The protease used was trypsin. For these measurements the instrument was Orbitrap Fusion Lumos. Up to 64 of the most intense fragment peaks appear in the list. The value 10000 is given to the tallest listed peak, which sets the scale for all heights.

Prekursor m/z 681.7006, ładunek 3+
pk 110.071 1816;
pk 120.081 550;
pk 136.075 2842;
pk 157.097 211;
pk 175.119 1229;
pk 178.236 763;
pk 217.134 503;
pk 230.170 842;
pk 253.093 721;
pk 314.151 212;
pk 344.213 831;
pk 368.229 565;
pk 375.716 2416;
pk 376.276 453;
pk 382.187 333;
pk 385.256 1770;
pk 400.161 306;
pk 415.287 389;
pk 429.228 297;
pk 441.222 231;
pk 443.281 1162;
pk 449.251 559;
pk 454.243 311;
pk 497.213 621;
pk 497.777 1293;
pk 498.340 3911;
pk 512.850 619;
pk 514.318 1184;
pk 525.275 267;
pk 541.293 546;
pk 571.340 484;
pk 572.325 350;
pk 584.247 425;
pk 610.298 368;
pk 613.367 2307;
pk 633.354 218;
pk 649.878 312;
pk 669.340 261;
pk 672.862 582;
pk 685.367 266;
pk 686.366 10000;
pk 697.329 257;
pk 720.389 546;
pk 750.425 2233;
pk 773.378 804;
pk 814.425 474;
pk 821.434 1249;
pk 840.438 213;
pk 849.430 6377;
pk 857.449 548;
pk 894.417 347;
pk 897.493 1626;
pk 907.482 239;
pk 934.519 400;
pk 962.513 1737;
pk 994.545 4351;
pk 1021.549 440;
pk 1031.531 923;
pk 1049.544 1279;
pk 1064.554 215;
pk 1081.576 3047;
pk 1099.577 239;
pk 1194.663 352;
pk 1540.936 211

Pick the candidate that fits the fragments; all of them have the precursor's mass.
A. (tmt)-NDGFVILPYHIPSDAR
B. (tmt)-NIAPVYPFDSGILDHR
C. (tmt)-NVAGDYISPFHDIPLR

C; (tmt)-NVAGDYISPFHDIPLR. In terms of matched b and y ions, the counts are 2 for A, 2 for B and 22 for C.

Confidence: secure
Peak annotations:
| m/z | ion |
|---|---|
| 686.366 | b5 |
| 849.430 | b6 |
| 994.545 | y8 |
| 498.340 | y4 |
| 1081.576 | y9 |
| 136.075 | Y immonium |
| 375.716 | y6++ |
| 613.367 | y5 |
| 750.425 | y6 |
| 110.071 | H immonium |
| 385.256 | y3 |
| 962.513 | b7 |
| 897.493 | y7 |
| 497.777 | y8++ |
| 1049.544 | b8 |
| 821.434 | a6 |
| 175.119 | y1 |
| 514.318 | b3 |
| 443.281 | b2 |
| 1031.531 | b8-H2O |
| 230.170 | cleaved tag |
| 344.213 | b1 |
| 773.378 | b12++ |
| 253.093 | internal HD |
| 497.213 | internal PFHD |
| 368.229 | y3-NH3 |
| 449.251 | y7++ |
| 120.081 | F immonium |
| 541.293 | y9++ |
| 571.340 | b4 |
| 1021.549 | a8 |
| 934.519 | a7 |
| 415.287 | a2 |
| 610.298 | internal PFHDI |
| 1194.663 | y10 |
| 382.187 | internal PFH |
| 400.161 | internal FHD |
| 669.340 | b5-NH3 |
| 1064.554 | y9-NH3 |